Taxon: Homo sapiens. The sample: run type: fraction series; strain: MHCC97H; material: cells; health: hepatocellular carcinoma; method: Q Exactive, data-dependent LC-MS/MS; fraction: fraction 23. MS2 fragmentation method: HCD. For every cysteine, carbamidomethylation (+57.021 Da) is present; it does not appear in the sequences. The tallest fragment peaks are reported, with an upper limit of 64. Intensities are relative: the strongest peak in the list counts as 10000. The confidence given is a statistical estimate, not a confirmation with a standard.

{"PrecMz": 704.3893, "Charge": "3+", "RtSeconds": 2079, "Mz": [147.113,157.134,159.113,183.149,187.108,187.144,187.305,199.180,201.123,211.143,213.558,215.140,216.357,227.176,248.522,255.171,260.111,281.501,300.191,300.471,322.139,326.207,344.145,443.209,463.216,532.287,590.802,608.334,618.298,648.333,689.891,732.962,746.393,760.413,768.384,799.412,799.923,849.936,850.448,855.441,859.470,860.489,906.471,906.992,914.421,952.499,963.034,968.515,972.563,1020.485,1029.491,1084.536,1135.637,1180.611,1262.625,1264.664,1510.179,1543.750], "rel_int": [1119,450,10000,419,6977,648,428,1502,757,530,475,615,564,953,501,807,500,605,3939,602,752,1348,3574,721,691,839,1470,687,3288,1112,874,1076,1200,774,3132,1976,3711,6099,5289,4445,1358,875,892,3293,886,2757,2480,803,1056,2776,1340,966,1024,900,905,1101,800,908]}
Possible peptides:
* SVLLTGYLEYLIKHNYGK (firm)
Mods: none
Formula: C100H155N23O27
Monoisotopic mass: 2110.1463 Da
Mass error: -0.1 ppm
Intensity explained: 47%
Backbone bonds with an ion: 11 of 17
From protein: Kynureninase (KYNU, Q16719)
Order not fixed by the main ion series: S1-V2, G6-L8, H14-G17
Ion assignments: {"147.113": "y1", "159.113": "a2", "187.108": "b2", "187.144": "int. LT-28", "199.180": "int. LL-28", "215.140": "int. LT", "227.176": "int. LL", "300.191": "b3", "322.139": "int. TGY", "463.216": "int. GYLE", "618.298": "y5", "746.393": "y6", "799.412": "y13(2+)", "849.936": "y14(2+)", "859.470": "y7", "906.471": "y15(2+)", "963.034": "y16(2+)", "972.563": "y8", "1135.637": "y9", "1264.664": "y10"}